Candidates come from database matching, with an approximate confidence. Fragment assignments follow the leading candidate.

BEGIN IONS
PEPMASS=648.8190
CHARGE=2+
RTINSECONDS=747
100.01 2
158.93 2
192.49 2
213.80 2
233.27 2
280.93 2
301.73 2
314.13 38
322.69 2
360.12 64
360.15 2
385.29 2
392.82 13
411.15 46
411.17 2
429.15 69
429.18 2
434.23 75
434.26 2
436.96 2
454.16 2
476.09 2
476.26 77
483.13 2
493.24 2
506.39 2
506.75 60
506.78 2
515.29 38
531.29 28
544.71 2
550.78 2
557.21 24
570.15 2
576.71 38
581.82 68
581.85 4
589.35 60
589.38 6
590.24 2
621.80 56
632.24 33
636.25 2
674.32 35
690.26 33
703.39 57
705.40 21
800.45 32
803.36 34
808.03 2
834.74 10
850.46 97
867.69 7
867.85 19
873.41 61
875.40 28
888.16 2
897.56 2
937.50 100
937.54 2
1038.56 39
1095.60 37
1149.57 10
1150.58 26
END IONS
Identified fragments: b3 (360.15), b4-H2O (429.15), y4 (476.26), y5 (589.35), y6 (703.39), b7-H2O (803.36), y7 (850.46), y8 (937.50), y9 (1038.56), y10-H2O (1149.57), y10-NH3 (1150.58)
Peptide: [Acetyl]-SETSFNLISEK
Reliability: 0.99
Elemental formula: C56H89N13O22; Taxon: Mus musculus; Order not fixed by the main ion series: S1-E2, I8-K11

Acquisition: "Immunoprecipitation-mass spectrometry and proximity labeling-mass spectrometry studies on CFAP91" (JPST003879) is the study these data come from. Sample organism: Mus musculus. Conditions of this sample: method: nanoLC-MS/MS, timsTOF Pro. Digestion of the proteins employed trypsin.